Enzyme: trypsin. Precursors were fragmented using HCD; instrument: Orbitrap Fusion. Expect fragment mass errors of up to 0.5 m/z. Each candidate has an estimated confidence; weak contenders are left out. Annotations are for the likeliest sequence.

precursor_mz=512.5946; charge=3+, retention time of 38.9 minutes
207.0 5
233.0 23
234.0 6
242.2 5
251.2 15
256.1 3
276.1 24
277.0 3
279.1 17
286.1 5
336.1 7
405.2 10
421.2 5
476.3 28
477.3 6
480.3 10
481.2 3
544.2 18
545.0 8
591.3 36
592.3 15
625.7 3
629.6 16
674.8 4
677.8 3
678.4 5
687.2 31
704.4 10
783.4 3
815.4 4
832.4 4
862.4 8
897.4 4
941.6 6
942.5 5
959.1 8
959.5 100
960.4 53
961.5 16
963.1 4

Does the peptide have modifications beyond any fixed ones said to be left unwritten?
Nope.

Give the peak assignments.
| m/z | ion |
|---|---|
| 276.1 | y_2 +TR |
| 405.2 | y_3 +E |
| 476.3 | y_4 +A |
| 591.3 | y_5 +D |
| 704.4 | y_6 +L |
| 862.4 | y_8 +GT |
| 959.5 | y_9 +P |
| 480.3 | y_9++ |
| 544.2 | y_10++ +K |
| 629.6 | y_12++ +GL |
| 687.2 | y_13++ +D |
| 279.1 | b_2 +YD |
| 336.1 | b_3 +G |
| 832.4 | b_8 |
| 941.6 | y_9-H2O |
| 815.4 | b_8-NH3 |
| 251.2 | a_2 |
| 421.2 | a_4 |
| 477.3 | y_4 13C |
| 592.3 | y_5 13C |
| 960.4 | y_9 13C |

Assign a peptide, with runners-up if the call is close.
- YDGLKPGTLDAETR | 99%